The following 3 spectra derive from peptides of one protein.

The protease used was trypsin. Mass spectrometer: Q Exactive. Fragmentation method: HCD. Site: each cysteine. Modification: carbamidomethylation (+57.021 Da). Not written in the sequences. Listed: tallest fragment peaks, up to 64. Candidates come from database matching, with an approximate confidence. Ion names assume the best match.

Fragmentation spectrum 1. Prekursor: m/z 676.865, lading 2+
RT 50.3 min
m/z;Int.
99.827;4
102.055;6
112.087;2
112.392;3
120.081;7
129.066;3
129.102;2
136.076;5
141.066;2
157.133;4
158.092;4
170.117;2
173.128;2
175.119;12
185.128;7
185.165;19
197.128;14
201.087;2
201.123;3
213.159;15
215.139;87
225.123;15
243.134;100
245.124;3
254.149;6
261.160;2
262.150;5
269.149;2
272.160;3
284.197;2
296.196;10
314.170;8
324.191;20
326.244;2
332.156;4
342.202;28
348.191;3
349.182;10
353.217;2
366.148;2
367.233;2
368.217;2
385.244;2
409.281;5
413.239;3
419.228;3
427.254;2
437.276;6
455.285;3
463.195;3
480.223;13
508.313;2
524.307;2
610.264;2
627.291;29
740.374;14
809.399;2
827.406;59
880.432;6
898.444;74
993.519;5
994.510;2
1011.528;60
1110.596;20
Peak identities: 243.134 b(2), 215.139 a(2), 898.444 y(8), 1011.528 y(9), 827.406 y(7), 627.291 y(5), 342.202 b(3), 324.191 b(3)-H2O, 1110.596 y(10), 185.165 int. LV-CO, 225.123 b(2)-H2O, 213.159 int. LV, 740.374 y(6), 480.223 y(4), 175.119 y(1), 349.182 y(3), 120.081 imm. F, 185.128 int. LA, 437.276 b(4)-H2O, 102.055 a(1), 880.432 y(8)-H2O, 254.149 int. LAS-H2O, 262.150 y(2), 993.519 y(9)-H2O, 332.156 y(3)-NH3, 158.092 y(1)-NH3, 157.133 int. LA-CO, 348.191 int. SLF, 272.160 int. LAS, 419.228 int. ASLF, 201.123 int. SL, 245.124 y(2)-NH3, 455.285 b(4), 463.195 y(4)-NH3, 809.399 y(7)-H2O, 173.128 int. SL-CO, 508.313 b(5)-H2O, 610.264 y(5)-NH3, 284.197 int. VLA, 994.510 y(9)-NH3, 112.087 imm. R-NH3, 326.244 int. LVL, 366.148 int. FMS, 385.244 int. LASL, 261.160 int. LF
Best hit: ELVLASLFMSSR
Estimated confidence: 0.99
Competing matches: none

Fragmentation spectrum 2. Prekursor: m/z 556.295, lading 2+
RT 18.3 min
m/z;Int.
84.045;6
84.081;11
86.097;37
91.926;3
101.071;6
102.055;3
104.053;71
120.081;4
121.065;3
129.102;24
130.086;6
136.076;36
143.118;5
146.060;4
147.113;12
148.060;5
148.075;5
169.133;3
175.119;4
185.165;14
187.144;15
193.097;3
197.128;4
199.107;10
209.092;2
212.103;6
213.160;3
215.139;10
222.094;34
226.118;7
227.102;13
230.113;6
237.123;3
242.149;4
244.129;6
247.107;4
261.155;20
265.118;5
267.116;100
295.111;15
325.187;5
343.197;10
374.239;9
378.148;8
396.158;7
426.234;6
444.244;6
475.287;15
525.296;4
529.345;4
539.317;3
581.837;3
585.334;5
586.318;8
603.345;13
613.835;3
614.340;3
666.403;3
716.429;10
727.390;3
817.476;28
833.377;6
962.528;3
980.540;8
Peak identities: 267.116 a(2), 104.053 imm. M, 86.097 imm. L/I, 136.076 imm. Y, 817.476 y(7), 129.102 y(1)-H2O, 261.155 y(2), 295.111 b(2), 187.144 int. TI-CO, 475.287 y(4), 603.345 y(5), 147.113 y(1), 84.081 imm. K-NH3, 716.429 y(6), 215.139 int. TI, 343.197 int. TIQ, 374.239 y(3), 980.540 y(8), 586.318 y(5)-NH3, 378.148 b(3)-H2O, 396.158 b(3), 101.071 imm. Q, 244.129 y(2)-NH3, 130.086 y(1)-NH3, 444.244 int. TIQT, 230.113 int. QT, 84.045 imm. Q-NH3, 212.103 int. QT-H2O, 265.118 int. YT, 585.334 y(5)-H2O, 325.187 int. TIQ-H2O, 242.149 int. IQ, 197.128 int. TI-H2O, 247.107 int. YT-H2O, 962.528 y(8)-H2O, 237.123 int. YT-CO
Best hit: MYTIQTLNK
Estimated confidence: 0.99
Competing matches: none

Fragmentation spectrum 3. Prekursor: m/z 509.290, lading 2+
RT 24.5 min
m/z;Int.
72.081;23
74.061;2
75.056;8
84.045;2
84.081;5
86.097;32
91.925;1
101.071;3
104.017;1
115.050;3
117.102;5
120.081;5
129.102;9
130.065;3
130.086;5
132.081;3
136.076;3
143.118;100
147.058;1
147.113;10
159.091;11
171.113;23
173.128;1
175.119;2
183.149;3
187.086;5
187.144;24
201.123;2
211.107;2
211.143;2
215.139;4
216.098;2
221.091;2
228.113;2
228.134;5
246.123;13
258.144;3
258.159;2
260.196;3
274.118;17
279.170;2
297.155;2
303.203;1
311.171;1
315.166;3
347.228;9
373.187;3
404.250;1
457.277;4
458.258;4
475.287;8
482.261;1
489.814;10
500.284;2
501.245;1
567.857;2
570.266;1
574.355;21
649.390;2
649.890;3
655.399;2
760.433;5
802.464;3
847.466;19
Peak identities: 143.118 a(2), 86.097 imm. L/I, 72.081 imm. V, 171.113 b(2), 574.355 y(5), 847.466 y(7), 274.118 int. SW, 246.123 int. SW-CO, 159.091 imm. W, 147.113 y(1), 347.228 y(3), 129.102 y(1)-H2O, 475.287 y(4), 760.433 y(6), 228.134 int. VQ, 84.081 imm. K-NH3, 130.086 y(1)-NH3, 458.258 y(4)-NH3, 457.277 y(4)-H2O, 258.144 b(3), 101.071 imm. Q, 373.187 int. SWV, 260.196 y(2), 315.166 int. VQS, 84.045 imm. Q-NH3, 201.123 int. IS, 297.155 int. VQS-H2O, 500.284 p-H2O++, 216.098 int. QS, 279.170 y(5)-NH3++, 173.128 int. IS-CO, 501.245 int. SWVQ
Best hit: GISWVQSLK
Estimated confidence: 0.99
Competing matches: none

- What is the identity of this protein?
  D-3-phosphoglycerate dehydrogenase (Cthe_3035, A3DJV2, Acetivibrio thermocellus).

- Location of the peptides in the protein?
  MYTIQTLNK (1-9), ELVLASLFMSSR (89-100), GISWVQSLK (105-113).

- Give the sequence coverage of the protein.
  30 of 391 residues, which is 8%.